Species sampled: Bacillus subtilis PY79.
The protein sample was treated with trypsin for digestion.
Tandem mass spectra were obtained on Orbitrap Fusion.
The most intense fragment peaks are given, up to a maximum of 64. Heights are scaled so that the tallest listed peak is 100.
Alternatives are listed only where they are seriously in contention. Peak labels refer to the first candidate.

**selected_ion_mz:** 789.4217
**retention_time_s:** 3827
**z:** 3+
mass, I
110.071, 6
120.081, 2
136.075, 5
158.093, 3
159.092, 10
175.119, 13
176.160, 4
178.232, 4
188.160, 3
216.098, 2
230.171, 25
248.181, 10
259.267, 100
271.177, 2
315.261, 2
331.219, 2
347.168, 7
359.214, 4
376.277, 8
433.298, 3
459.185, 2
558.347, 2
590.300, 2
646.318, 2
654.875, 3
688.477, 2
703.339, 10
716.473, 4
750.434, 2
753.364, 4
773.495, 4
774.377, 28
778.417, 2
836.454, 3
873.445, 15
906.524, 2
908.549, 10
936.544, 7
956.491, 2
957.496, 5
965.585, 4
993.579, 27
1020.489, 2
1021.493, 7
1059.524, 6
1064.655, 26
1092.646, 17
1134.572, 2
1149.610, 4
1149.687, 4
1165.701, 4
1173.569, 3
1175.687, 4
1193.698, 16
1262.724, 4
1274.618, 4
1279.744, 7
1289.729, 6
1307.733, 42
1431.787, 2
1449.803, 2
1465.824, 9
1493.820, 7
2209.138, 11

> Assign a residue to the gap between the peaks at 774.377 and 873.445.
The interval measures 99.068 and matches valine (V), residue mass 99.068.

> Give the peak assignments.
y_1 +R: 175.119
y_3 +GD: 347.168
y_6 +GLE: 646.318
y_7 +G: 703.339
y_8 +A: 774.377
y_9 +V: 873.445
y_10 +W: 1059.524
y_11 +N: 1173.569
y_12 +T: 1274.618
b_1 +(tmt)-E: 359.214
b_2 +K(tmt): 716.473
b_3 +G: 773.495
b_5 +YG: 993.579
b_6 +V: 1092.646
b_7 +T: 1193.698
b_8 +N: 1307.733
b_9 +W: 1493.820
y_1-17: 158.093
y_4-17: 459.185
b_7-18: 1175.687
b_8-18: 1289.729
a_1: 331.219
a_2: 688.477
a_5: 965.585
a_6: 1064.655
a_7: 1165.701
a_8: 1279.744
a_9: 1465.824
int. TN: 216.098
imm(Y): 136.075
imm(W): 159.092
intact tag: 230.171

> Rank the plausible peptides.
(tmt)-EK(tmt)GYGVTNWVAGGLEGDR
ID confidence: 0.99